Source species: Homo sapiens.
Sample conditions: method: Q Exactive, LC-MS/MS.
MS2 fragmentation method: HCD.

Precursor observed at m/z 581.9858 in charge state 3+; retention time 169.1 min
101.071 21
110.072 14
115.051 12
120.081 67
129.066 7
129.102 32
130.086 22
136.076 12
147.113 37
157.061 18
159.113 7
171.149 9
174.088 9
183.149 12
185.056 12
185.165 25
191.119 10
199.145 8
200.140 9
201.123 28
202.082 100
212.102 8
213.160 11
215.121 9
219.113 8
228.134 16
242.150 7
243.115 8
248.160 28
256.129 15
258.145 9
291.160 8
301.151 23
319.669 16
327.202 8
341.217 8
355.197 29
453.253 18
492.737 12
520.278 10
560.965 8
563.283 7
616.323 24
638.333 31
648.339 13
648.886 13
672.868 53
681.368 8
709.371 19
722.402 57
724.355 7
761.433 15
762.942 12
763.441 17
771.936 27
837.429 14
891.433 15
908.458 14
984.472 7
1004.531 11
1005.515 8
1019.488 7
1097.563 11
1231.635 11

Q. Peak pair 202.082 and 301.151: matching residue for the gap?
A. Peak-to-peak difference 99.069; matches valine (V), residue mass 99.068.

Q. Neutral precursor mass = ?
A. A neutral mass of 1742.936 Da follows from (m/z − 1.00728) × 3.

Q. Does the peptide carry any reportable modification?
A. No.

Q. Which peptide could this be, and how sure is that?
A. SNVVINLIGRDWETK
Reliability: 99%

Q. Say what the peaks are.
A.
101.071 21 ?
110.072 14 ?
115.051 12 ?
120.081 67 ?
129.066 7 ?
129.102 32 y1-H2O+
130.086 22 y1-NH3+
136.076 12 ?
147.113 37 y1+
157.061 18 ?
159.113 7 ?
171.149 9 ?
174.088 9 a2+
183.149 12 ?
185.056 12 b2-NH3+
185.165 25 ?
191.119 10 ?
199.145 8 ?
200.140 9 ?
201.123 28 ?
202.082 100 b2+
212.102 8 ?
213.160 11 ?
215.121 9 ?
219.113 8 ?
228.134 16 ?
242.150 7 ?
243.115 8 ?
248.160 28 y2+
256.129 15 ?
258.145 9 ?
291.160 8 ?
301.151 23 b3+
319.669 16 ?
327.202 8 internal VIN
341.217 8 internal INL
355.197 29 ?
453.253 18 ?
492.737 12 ?
520.278 10 ?
560.965 8 ?
563.283 7 y4+
616.323 24 y10++
638.333 31 ?
648.339 13 ?
648.886 13 ?
672.868 53 y11++
681.368 8 ?
709.371 19 ?
722.402 57 y12++
724.355 7 ?
761.433 15 ?
762.942 12 ?
763.441 17 ?
771.936 27 y13++
837.429 14 ?
891.433 15 y7+
908.458 14 ?
984.472 7 ?
1004.531 11 ?
1005.515 8 ?
1019.488 7 ?
1097.563 11 ?
1231.635 11 y10+

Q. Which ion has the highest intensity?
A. Ion: b2+. m/z: 202.082. Corresponds to the first 2 residues (SN), charge 1+.